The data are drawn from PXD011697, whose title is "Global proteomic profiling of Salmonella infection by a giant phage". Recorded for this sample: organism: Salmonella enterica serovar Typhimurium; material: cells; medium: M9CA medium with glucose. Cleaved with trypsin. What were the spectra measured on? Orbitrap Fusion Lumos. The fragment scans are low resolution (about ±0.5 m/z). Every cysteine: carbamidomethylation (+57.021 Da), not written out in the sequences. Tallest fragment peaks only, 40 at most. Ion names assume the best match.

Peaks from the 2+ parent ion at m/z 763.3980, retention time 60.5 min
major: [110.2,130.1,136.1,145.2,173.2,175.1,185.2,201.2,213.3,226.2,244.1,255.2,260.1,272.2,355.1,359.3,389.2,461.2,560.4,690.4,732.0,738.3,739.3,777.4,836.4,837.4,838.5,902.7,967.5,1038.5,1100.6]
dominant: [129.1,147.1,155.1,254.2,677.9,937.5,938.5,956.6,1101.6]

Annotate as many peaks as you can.
147.1 = y1, 461.2 = y4, 560.4 = y5, 836.4 = y7, 937.5 = y8, 1100.6 = y9, 173.2 = b2, 690.4 = b7, 837.4 = b8, 129.1 = y1-18, 155.1 = b2-18, 145.2 = a2, 136.1 = imm(Y)

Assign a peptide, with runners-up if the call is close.
- TAPGVYTFEVSQVK - 99%

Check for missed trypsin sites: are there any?
None present.

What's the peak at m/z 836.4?
At m/z 836.4 the ion is y7, which denotes the last 7 residues (FEVSQVK), charge 1+.

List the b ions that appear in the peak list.
b2, b7 and b8.

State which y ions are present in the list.
y1, y4, y5, y7, y8 and y9.